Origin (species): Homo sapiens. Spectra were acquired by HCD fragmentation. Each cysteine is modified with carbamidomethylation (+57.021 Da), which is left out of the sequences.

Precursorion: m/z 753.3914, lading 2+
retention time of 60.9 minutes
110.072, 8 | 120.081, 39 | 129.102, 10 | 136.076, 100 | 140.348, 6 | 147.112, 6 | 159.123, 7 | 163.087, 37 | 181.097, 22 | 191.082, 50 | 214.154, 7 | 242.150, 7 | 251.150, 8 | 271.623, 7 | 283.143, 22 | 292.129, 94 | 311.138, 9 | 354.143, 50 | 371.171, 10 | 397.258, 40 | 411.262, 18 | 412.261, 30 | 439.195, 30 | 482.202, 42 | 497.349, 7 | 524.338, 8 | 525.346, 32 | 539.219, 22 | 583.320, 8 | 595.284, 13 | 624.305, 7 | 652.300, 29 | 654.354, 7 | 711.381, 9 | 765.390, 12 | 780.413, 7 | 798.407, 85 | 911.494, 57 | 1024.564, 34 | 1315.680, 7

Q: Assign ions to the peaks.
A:
ion	m/z
y1	147.112
y3	397.258
y5	583.320
y6	654.354
y7	711.381
y8	798.407
y9	911.494
y10	1024.564
y12	1315.680
b1	191.082
b2	354.143
b3	482.202
b4	595.284
y1-18	129.102
a1	163.087
int QL-28	214.154
int QL	242.150
int HL	251.150
int YQ	292.129
H immonium	110.072
F immonium	120.081
Y immonium	136.076

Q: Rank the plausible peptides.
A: (+43.01)-FYQLLSGAGEHLK
Chance of being right: 99%

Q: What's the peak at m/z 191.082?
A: The m/z 191.082 peak is b1, meaning the first residue (F), charge 1+.

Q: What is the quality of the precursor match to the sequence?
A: The m/z calculates to 753.3910, so the error is +0.5 ppm.

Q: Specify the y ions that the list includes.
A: y1, y3, y5, y6, y7, y8, y9, y10 and y12.